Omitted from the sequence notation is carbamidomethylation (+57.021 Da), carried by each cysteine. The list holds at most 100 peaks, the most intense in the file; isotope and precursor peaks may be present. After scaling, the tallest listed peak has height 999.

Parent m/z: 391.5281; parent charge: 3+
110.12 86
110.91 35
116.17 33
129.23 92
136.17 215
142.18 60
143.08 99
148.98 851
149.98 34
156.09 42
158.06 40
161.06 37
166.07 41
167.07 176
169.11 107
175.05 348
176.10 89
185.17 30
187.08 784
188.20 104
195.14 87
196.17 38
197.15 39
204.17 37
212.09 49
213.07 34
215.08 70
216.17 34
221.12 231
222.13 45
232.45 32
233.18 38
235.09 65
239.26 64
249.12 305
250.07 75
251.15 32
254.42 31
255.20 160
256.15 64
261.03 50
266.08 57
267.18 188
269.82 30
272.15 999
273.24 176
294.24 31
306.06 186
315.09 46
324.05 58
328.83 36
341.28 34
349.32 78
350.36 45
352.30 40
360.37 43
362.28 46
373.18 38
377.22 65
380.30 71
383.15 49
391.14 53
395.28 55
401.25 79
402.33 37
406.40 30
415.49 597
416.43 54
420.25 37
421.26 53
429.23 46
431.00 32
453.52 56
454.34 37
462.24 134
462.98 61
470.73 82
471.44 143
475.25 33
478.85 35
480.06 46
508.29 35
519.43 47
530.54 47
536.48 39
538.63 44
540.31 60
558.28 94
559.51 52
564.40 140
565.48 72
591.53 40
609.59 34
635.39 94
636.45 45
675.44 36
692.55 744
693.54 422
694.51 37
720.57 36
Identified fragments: 110.12 imm(H); 136.17 imm(Y); 175.05 y1; 187.08 a2; 255.20 y2-NH3; 272.15 y2; 401.25 y3; 415.49 y7 2+; 564.40 y4; 635.39 y5; 636.45 y5 13C; 692.55 y6; 693.54 y6 13C
Rank 1: TLEHGAYEPR (very high)
Elemental formula: C51H77N15O17; Calculated monoisotopic mass: 1171.5622 Da; Cleavages seen: 7 of 9; Neutral mass: 1171.562 Da

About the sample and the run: The sample material stems from Methylorubrum extorquens PA1. Cells lysed in 8 M urea by sonication, reduced with TCEP, alkylated with iodoacetamide, trypsin-digested, C18-desalted; nanoLC on a 50 cm EASY-Spray C18 column, Orbitrap Fusion DDA top-speed with HCD and ion-trap MS2. Conditions of this sample: strain: PA1; material: bacterial cells. The peptides result from digestion with trypsin. Run on Orbitrap Fusion, fragmented with HCD. Fragment tolerance: 0.5 m/z.